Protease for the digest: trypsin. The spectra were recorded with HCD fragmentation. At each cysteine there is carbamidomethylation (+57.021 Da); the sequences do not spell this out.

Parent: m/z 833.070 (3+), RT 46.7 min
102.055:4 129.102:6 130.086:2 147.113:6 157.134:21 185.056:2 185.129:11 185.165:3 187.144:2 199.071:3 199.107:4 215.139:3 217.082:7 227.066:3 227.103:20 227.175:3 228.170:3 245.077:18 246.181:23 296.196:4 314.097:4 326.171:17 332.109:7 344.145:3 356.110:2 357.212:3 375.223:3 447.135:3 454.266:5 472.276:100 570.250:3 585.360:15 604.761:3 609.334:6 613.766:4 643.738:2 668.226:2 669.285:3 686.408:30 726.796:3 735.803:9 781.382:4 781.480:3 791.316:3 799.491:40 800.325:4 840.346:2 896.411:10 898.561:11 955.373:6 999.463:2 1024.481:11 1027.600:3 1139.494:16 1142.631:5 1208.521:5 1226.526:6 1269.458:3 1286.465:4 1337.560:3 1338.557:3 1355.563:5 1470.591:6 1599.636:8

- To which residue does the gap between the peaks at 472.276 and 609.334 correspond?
  A gap of 137.058 fits histidine (H), residue mass 137.059.

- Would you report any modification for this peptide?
  No, none.

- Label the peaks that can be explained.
  147.113 y(1) +K | 246.181 y(2) +V | 375.223 y(3) +E | 585.360 y(5) +IP | 686.408 y(6) +T | 799.491 y(7) +L | 898.561 y(8) +V | 1027.600 y(9) +E | 1142.631 y(10) +D | 185.129 b(2) +AL | 472.276 b(5) +SSL | 609.334 b(6) +H | 781.382 b(8) +GD | 896.411 b(9) +D | 1139.494 b(11) +QD | 570.250 b(11)++ | 1226.526 b(12) +S | 613.766 b(12)++ | 1355.563 b(13) +E | 1470.591 b(14) +D | 735.803 b(14)++ | 1599.636 b(15) +E | 800.325 b(15)++ | 129.102 y(1)-H2O | 130.086 y(1)-NH3 | 228.170 y(2)-H2O | 357.212 y(3)-H2O | 781.480 y(7)-H2O | 454.266 b(5)-H2O | 1208.521 b(12)-H2O | 604.761 b(12)-H2O++ | 1337.560 b(13)-H2O | 669.285 b(13)-H2O++ | 726.796 b(14)-H2O++ | 791.316 b(15)-H2O++ | 157.134 a(2) | 187.144 internal LT-CO | 199.071 internal SE-H2O | 199.107 internal PE-CO | 215.139 internal LT | 217.082 internal SE | 227.066 internal ED-H2O | 227.103 internal PE | 245.077 internal ED | 314.097 internal DSE-H2O | 326.171 internal PEV | 332.109 internal DSE | 344.145 internal DEV | 447.135 internal DSED | 102.055 imm. E | 1338.557 b(13)-H2O iso1

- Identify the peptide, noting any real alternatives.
  ALSSLHGDDQDSEDEVLTIPEVK (prob. 0.99)

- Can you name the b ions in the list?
  b2, b5, b6, b8, b9, b11, b12, b13, b14 and b15.

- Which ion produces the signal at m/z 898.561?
  That peak, m/z 898.561, is y(8): the last 8 residues (VLTIPEVK), charge 1+.

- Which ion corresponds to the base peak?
  The peak at m/z 472.276 belongs to b(5), i.e. the first 5 residues (ALSSL), charge 1+.